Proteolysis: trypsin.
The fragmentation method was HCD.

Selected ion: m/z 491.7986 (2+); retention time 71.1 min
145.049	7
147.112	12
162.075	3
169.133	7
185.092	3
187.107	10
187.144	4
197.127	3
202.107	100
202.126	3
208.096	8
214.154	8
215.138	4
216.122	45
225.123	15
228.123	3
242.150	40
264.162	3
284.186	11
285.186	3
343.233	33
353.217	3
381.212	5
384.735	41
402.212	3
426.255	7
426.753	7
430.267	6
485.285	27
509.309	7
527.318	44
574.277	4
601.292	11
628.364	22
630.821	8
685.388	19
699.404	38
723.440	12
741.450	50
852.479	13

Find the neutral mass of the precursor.
From (m/z − 1.00728) × 2 we get 981.583 Da.

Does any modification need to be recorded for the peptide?
No.

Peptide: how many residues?
9 residues in total.

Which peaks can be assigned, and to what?
y(7) (741.450), y(5) (527.318), b(2) (242.150), y(3) (343.233), y(6) (628.364), b(2)-NH3 (225.123), y(8)-NH3 (852.479), y(1) (147.112), y(7)-H2O (723.440), a(2) (214.154), y(5)-H2O (509.309), y(8)-H2O++ isotope (426.753), internal PV-CO (169.133), y(8)-H2O++ (426.255), y(4) (430.267), internal PSPV (381.212), internal LT (215.138), internal LT-CO (187.144), y(5)++ (264.162), internal PV (197.127), internal PS (185.092)

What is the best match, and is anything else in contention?
LQLTPSPVK, probability 0.99